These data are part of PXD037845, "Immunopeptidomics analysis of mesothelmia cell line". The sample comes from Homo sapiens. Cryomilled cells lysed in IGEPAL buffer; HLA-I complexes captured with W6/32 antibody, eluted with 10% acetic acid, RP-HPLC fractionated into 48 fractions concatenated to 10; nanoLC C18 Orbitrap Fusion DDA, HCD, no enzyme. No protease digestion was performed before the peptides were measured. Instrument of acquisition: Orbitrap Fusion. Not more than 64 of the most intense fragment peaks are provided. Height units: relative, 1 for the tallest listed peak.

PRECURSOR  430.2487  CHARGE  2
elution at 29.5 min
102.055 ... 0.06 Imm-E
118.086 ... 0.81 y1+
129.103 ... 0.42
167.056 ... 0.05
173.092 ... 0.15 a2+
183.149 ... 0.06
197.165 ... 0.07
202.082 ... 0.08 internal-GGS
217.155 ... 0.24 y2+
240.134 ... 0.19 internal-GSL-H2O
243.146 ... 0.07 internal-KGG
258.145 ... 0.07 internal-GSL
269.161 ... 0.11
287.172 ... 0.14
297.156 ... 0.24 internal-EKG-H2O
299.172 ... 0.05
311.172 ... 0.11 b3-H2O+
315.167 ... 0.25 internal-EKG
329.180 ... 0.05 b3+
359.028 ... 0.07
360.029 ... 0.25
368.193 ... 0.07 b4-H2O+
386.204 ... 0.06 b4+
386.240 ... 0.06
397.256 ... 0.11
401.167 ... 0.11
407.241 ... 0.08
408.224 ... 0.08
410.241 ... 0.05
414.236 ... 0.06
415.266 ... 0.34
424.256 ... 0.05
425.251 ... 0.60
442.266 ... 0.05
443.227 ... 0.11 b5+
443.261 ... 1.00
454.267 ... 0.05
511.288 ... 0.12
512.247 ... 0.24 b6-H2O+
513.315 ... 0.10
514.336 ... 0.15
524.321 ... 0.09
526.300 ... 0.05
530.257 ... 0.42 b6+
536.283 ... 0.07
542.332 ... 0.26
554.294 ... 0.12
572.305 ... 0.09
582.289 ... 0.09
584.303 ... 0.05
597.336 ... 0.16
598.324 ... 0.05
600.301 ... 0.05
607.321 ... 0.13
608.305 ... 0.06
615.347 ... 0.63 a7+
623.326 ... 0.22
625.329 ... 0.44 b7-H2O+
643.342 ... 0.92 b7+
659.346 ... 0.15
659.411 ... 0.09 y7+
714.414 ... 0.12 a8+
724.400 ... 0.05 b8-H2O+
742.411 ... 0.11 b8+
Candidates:
1. AEKGGSLVV (0.99)
Chemical formula: C37H66N10O13
Theoretical neutral mass: 858.4811 Da
Explained intensity: 49%
Backbone bonds with an ion: 7 of 8
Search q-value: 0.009
Species: Homo sapiens
Neutral mass: 858.483 Da